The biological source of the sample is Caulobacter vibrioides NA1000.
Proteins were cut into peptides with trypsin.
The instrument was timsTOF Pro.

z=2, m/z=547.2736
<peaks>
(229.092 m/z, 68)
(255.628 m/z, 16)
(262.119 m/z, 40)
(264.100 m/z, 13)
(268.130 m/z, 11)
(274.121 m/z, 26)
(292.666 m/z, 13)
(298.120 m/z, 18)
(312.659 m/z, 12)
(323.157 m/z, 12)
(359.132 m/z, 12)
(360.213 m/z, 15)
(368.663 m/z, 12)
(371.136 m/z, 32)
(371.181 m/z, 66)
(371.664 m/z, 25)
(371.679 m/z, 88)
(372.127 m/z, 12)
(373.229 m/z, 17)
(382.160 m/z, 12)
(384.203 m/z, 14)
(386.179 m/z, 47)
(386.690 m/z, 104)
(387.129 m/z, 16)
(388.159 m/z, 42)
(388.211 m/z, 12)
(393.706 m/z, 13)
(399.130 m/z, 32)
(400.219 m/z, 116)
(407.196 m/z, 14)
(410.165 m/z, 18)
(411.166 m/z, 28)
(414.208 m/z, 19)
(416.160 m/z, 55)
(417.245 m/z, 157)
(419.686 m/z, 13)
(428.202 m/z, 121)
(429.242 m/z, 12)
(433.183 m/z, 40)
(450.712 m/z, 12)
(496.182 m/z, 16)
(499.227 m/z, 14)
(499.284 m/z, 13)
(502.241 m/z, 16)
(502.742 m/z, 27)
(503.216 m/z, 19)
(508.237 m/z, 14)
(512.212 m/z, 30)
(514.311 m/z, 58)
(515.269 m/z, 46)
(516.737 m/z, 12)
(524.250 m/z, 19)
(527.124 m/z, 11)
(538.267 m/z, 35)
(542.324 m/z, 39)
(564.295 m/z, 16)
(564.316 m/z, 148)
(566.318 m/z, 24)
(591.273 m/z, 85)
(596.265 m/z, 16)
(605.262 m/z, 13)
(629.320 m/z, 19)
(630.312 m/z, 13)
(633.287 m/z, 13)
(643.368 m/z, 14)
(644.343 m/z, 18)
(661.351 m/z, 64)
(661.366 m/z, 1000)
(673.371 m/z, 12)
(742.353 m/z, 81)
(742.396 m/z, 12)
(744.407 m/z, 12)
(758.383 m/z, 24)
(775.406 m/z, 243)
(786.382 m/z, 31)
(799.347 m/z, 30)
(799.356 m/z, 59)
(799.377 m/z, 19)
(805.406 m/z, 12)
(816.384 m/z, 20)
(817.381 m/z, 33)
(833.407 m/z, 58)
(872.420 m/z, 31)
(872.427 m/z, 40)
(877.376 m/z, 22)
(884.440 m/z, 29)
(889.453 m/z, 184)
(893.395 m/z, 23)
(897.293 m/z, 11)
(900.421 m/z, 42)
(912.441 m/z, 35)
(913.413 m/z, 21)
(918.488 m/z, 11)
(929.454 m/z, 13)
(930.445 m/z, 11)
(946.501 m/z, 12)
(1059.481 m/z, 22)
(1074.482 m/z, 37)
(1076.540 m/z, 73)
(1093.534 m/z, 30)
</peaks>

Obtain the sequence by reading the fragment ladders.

From precursor m/z 547.2736 and charge 2+, the neutral mass comes to 1092.533 Da.

y series, read from the C-terminus, starting from water plus a proton (19.018):
y? 417.245: +398.227 = a gap of unknown composition
y? 564.316: +147.071 = F
y? 661.366: +97.050 = P
y? 775.406: +114.040 = N
y? 889.453: +114.047 = N
Final y -> MH+: 204.09 = a gap (could be F + G, in either order)

Start at 1.007 (a proton) and follow the b series from the N-terminus:
b? 433.183: +432.176 = a gap of unknown composition
b? 833.407: +400.224 = a gap of unknown composition
b? 946.501: +113.094 = L/I
From the last b ion up to MH+ less water: 129.03 = E

Across the two ladders, b 833.407 to the complement of y 417.245: 156.10 = R

Reading, N- to C-terminus: <204.09>NNPFRLE (unresolved stretches are given as masses). Any L could be I.

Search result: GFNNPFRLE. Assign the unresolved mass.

- GF: calculated 204.090, observed 204.09
Calculated mass 1092.535 Da; observed 1092.533 Da.

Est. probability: 99%
Assignments: 417.25 -> y3, 564.32 -> y4, 661.37 -> y5, 775.41 -> y6, 388.21 -> y6 2+, 889.45 -> y7, 433.18 -> b4, 833.41 -> b7, 946.50 -> b8, 400.22 -> y3-NH3, 644.34 -> y5-NH3, 758.38 -> y6-NH3, 872.43 -> y7-NH3, 416.16 -> b4-NH3, 816.38 -> b7-NH3, 929.45 -> b8-NH3, 805.41 -> a7, 538.27 -> precursor-H2O 2+, 229.09 -> internal NN, 262.12 -> internal FN, 514.31 -> internal PFRL, 515.27 -> internal NPFR